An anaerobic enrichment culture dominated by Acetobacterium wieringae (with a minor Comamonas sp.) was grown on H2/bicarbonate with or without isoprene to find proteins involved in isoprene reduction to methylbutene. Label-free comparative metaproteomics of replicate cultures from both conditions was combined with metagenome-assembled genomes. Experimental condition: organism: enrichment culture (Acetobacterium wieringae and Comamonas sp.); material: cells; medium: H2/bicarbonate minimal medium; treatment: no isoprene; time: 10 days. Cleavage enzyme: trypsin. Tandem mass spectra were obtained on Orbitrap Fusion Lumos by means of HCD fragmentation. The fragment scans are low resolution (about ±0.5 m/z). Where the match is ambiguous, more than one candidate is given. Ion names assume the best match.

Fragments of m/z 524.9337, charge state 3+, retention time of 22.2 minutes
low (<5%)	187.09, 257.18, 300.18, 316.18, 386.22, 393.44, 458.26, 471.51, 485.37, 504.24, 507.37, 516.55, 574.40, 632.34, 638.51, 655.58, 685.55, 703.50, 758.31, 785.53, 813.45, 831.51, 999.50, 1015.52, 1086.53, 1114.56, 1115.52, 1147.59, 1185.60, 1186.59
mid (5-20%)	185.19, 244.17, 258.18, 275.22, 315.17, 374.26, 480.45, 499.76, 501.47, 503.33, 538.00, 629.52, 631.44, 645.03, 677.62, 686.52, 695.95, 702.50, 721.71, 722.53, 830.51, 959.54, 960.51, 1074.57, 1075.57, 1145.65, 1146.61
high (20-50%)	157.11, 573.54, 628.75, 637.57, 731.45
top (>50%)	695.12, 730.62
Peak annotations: y2+ +QK 275.22, y3+ +V 374.26, y4+ +E 503.33, y5+ +K 631.44, y6+ +A 702.50, y7+ +Q 830.51, y8+ +E 959.54, y8++ 480.45, y9+ +D 1074.57, y9++ 538.00, y10+ +A 1145.65, y10++ 573.54, y11++ +Q 637.57, y12++ +D 695.12, y13++ +A 730.62, b2+ +IA 185.19, b3+ +D 300.18, y2-H2O+ 257.18, y2-NH3+ 258.18, y4-H2O+ 485.37, y7-NH3+ 813.45, a2+ 157.11, y4+ isotope 504.24, y5+ isotope 632.34, y6+ isotope 703.50, y7+ isotope 831.51, y8+ isotope 960.51, y9+ isotope 1075.57, y10+ isotope 1146.61
Hits:
1. IADQADEQAKEVQK [0.99]
Molecular formula: C65H109N19O26 | Calculated monoisotopic mass: 1571.7791 Da | Matched intensity: 64% | Bonds covered: 12 of 13 | Observed mass: 1571.779 Da